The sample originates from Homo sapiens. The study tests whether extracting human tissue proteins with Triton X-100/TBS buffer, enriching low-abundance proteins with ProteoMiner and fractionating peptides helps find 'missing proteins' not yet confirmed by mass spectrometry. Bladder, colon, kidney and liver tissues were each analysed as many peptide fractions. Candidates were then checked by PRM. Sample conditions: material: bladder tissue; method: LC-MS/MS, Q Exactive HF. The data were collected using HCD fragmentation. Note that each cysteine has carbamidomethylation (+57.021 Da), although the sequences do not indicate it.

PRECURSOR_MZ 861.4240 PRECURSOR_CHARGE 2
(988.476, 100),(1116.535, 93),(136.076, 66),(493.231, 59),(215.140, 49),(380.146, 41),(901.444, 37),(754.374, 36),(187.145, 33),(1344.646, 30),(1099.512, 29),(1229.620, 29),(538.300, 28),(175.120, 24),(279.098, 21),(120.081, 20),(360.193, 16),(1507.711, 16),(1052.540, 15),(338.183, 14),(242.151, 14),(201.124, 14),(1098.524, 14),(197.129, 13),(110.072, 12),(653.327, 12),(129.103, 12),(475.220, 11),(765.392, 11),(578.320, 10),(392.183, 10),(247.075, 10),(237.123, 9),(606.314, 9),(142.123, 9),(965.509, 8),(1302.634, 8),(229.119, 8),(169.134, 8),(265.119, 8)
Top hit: LTYDIQSFTDTVYR (prob. 99%)
Modifications: none
Elemental formula: C78H116N18O26
Matched intensity: 90%
Backbone bonds with an ion: 11 of 13
Stretches of unproven order: L1-T2, T11-V12
Ion assignments: 120.081 [Imm-F], 136.076 [Imm-Y], 175.120 [y1], 187.145 [a2], 197.129 [b2-H2O], 201.124 [TV internal], 215.140 [b2], 229.119 [DI internal], 237.123 [TY-CO internal], 242.151 [IQ internal], 265.119 [TY internal], 279.098 [YD internal], 338.183 [y2], 360.193 [b3-H2O], 380.146 [TYD internal], 392.183 [YDI internal], 475.220 [b4-H2O], 493.231 [b4], 538.300 [y4], 578.320 [a5], 606.314 [b5], 653.327 [y5], 754.374 [y6], 901.444 [y7], 988.476 [y8], 1098.524 [y9-H2O], 1099.512 [y9-NH3], 1116.535 [y9], 1229.620 [y10], 1344.646 [y11], 1507.711 [y12]